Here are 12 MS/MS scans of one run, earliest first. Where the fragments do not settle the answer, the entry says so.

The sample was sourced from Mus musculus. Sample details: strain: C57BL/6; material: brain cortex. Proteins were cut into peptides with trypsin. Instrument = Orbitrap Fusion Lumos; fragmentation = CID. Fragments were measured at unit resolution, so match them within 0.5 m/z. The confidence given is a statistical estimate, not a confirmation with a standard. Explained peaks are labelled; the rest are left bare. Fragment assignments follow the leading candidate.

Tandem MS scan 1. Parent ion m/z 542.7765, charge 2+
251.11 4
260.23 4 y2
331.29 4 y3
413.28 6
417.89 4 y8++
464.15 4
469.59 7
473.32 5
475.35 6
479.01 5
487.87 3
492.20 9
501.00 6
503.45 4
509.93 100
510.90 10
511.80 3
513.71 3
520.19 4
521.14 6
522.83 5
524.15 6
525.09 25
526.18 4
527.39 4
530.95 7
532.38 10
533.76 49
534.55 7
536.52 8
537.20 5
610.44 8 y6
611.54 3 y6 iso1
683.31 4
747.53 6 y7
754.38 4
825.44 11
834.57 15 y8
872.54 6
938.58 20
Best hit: TM(ox)SHHAAALK with an M+2 precursor, fairly high, 85%
Bond coverage: 5 of 9
Protein: Dual E2 ubiquitin-conjugating enzyme/E3 ubiquitin-protein ligase BIRC6 (Birc6, O88738)
Measured neutral mass: 1083.538 Da (M+2 peak)

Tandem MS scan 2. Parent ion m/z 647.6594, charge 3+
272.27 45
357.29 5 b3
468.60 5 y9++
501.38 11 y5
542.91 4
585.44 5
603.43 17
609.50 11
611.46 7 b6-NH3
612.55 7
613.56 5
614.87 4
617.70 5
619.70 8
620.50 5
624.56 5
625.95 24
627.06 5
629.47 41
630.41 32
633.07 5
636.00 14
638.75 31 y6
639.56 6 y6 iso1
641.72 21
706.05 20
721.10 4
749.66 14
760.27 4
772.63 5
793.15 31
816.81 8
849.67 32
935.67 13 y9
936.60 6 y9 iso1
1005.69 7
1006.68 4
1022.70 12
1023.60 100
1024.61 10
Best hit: DKLSSPTQM(ox)PEAHPVSAK with an M+2 precursor, low, 40%
Measured neutral mass: 1939.956 Da (M+2 peak)

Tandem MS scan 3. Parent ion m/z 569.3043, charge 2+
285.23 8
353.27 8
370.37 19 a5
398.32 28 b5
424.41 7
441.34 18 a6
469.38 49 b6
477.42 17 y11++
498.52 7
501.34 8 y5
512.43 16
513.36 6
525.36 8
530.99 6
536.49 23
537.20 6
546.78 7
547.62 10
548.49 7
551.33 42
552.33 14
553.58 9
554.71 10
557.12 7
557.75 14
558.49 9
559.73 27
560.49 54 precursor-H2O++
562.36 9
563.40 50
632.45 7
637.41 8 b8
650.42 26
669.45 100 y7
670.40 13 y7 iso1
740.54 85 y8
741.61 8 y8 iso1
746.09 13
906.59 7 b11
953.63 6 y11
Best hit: LAGGVAPAGPDGR, high, 99%
Mass error: +0.2 ppm
Bond coverage: 5 of 12
Protein: Kelch repeat and BTB domain-containing protein 11 (Kbtbd11, Q8BNW9)
Measured neutral mass: 1136.594 Da

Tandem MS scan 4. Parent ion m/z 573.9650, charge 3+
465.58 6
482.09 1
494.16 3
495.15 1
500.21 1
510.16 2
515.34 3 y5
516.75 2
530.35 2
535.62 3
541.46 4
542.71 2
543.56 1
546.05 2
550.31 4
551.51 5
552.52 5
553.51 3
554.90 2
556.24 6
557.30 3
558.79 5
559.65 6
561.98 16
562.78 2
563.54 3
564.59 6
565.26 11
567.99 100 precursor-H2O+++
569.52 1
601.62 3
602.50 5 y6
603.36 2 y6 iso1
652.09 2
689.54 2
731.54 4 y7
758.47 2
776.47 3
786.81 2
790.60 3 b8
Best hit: KSTSIDTGPTESPASLK with an M+1 precursor, very low, 35%
Measured neutral mass: 1718.873 Da (M+1 peak)

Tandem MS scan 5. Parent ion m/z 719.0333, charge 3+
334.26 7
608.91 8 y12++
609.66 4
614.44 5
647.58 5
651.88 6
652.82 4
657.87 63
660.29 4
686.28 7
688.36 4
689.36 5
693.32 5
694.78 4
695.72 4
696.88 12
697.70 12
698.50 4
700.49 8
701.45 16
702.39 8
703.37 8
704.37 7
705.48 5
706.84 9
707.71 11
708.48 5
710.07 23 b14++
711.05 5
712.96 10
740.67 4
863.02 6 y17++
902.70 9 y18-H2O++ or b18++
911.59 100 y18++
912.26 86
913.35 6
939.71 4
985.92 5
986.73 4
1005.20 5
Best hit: ALM(ox)PPVKPSPGPETSAVEDSK with an M+2 precursor, low, 50%
Measured neutral mass: 2154.078 Da (M+2 peak)

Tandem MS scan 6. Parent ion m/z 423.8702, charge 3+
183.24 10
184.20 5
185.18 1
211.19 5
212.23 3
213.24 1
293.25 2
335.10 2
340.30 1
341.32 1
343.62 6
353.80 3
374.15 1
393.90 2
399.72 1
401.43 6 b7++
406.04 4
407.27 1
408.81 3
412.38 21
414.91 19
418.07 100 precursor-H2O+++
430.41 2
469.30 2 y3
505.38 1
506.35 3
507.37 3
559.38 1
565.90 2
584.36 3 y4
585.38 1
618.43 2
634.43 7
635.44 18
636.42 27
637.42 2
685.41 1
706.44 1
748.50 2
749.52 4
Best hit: RQN(deam)GQTDFFR, very low, 35%
Measured neutral mass: 1268.589 Da

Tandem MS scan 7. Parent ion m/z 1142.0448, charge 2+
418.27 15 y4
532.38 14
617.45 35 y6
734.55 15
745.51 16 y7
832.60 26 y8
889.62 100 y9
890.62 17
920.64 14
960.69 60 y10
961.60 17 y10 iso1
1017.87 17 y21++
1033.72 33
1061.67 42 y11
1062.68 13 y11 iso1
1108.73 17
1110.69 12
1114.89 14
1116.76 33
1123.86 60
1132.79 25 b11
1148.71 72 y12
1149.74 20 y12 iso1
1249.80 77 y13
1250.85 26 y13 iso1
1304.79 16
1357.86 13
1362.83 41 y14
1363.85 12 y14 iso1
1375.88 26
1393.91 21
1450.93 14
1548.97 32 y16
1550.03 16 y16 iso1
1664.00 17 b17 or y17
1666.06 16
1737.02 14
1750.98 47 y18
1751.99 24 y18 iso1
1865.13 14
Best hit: M(ox)VLAVSDGELTSTAGSQAQGEGR with an M+3 precursor, high, 99%
Bond coverage: 13 of 22
Protein: Regulator of G-protein signaling 14 (Rgs14, P97492)
Measured neutral mass: 2282.075 Da (M+3 peak)

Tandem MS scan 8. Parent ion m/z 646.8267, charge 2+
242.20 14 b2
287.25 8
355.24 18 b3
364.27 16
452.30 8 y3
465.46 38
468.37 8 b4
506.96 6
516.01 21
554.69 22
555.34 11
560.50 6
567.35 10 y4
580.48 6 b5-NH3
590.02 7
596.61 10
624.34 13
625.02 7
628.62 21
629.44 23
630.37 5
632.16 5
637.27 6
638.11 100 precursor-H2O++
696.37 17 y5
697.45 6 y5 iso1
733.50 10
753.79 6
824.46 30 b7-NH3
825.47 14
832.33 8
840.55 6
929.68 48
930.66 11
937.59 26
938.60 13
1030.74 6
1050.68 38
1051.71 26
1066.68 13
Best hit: LQLLQ(deam)EDYNR, fairly high, 85%
Mass error: -1.5 ppm
Bond coverage: 6 of 9
Protein: Rho guanine nucleotide exchange factor 12 (Arhgef12, Q8R4H2)
Measured neutral mass: 1291.639 Da

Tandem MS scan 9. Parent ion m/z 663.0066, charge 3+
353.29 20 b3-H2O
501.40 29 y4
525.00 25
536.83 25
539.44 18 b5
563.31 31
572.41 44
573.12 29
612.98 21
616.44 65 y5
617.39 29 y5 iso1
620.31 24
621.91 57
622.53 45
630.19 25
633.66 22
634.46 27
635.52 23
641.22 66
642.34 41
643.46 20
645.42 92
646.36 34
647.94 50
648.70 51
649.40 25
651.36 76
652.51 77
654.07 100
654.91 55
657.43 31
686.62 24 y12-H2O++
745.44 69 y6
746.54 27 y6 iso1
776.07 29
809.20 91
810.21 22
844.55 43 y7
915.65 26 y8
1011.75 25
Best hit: EQIPAGTM(ox)LLAVEDPQTR with an M+2 precursor, fairly high, 85%
Bond coverage: 6 of 17
Protein: L-fucose kinase (Fcsk, Q7TMC8)
Measured neutral mass: 1985.998 Da (M+2 peak)

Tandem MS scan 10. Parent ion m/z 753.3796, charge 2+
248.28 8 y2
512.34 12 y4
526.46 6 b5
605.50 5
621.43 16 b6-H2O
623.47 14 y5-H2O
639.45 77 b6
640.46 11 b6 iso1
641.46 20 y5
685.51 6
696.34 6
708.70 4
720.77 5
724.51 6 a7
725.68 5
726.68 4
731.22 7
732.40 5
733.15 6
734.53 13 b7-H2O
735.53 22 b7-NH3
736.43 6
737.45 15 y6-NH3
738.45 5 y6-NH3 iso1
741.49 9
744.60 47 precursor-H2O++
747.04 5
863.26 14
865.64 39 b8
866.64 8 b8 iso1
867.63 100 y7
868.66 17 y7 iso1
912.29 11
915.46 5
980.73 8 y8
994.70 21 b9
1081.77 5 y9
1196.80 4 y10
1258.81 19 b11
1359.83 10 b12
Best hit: HATDTILIEC[+47.9847]LTK, low, 40%
Measured neutral mass: 1504.745 Da

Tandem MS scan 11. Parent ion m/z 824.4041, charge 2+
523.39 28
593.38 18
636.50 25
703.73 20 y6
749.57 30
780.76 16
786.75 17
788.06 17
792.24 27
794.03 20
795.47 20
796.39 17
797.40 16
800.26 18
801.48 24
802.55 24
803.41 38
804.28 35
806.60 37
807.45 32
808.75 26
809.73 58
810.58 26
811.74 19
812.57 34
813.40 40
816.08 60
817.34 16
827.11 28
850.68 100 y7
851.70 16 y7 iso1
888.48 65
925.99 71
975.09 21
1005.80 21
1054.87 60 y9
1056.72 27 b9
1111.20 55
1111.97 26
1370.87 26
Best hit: NARSYCTM[+15.9949]IRGMVK with an M+2 precursor, very low, 25%; or NARSYCTMIRGM[+15.9949]VK with an M+2 precursor, very low, 5%
Measured neutral mass: 1646.794 Da (M+2 peak)

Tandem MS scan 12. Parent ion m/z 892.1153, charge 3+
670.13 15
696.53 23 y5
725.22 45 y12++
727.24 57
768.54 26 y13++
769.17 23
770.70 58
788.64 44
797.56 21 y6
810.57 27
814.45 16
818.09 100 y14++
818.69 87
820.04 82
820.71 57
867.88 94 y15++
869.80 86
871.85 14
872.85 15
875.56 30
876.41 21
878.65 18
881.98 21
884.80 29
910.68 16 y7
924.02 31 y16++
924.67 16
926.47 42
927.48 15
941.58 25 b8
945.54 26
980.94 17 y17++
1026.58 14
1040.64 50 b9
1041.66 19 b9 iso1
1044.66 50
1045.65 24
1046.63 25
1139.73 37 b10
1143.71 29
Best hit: YSPDC[+47.9847]TIIVVSNPVDILTYVTWK, very low, 35%
Measured neutral mass: 2673.324 Da